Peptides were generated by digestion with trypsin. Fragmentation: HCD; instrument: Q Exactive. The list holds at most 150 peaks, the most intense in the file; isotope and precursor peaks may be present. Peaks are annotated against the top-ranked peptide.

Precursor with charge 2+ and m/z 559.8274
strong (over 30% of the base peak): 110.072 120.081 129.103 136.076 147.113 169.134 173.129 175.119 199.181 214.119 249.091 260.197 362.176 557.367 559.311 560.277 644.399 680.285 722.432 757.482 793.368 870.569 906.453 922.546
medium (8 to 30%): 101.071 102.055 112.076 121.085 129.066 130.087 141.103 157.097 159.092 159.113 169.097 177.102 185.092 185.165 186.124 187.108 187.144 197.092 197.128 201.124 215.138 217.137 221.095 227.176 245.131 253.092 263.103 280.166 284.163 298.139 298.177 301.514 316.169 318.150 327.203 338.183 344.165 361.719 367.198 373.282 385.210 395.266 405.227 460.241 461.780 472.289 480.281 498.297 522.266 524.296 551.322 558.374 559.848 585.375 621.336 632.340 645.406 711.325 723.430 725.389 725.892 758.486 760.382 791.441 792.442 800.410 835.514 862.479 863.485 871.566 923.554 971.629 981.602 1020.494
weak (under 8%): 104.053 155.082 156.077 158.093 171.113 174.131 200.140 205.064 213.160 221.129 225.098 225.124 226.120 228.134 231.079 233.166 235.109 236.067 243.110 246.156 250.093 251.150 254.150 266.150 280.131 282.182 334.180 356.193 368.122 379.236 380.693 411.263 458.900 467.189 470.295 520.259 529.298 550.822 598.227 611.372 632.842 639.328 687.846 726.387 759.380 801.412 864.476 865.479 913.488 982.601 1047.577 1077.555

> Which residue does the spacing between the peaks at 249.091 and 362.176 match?
The separation is 113.085, consistent with leucine or isoleucine (L/I) at residue mass 113.084.

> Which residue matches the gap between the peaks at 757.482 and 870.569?
The difference is 113.087, which corresponds to leucine or isoleucine (L/I), residue mass 113.084.

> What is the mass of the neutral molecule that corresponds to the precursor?
Evaluating 2 × (m/z − 1.00728) gives 1117.640 Da.

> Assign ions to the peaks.
644.399: y6, 757.482: y7, 249.091: b2, 557.367: y5, 870.569: y8, 147.113: y1, 129.103: y1-H2O, 362.176: b3, 260.197: y2, 221.095: a2, 758.486: y7 M+1, 645.406: y6 M+1, 130.087: y1-NH3, 871.566: y8 M+1, 185.092: b2-CH4SO, 298.177: b3-CH4SO, 558.374: y5 M+1, 344.165: b3-H2O, 385.210: int(ISPS), 551.322: precursor-H2O++ M+1, 373.282: y3, 231.079: b2-H2O, 550.822: precursor-H2O++, 104.053: M immonium, 334.180: a3, 250.093: b2 M+1, 411.263: b4-CH4SO

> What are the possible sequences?
1. M[Oxidation]TLISPSILK	0.99

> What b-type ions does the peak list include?
b2 and b3.

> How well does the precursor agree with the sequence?
With a calculated m/z of 559.8281, the error comes to -1.3 ppm.

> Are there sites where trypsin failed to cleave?
No missed sites.

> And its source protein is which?
Lysine-specific demethylase 4B (kdm4b, Q1LUQ0, Danio rerio), residues 323 to 332 (shared; other genes: 4).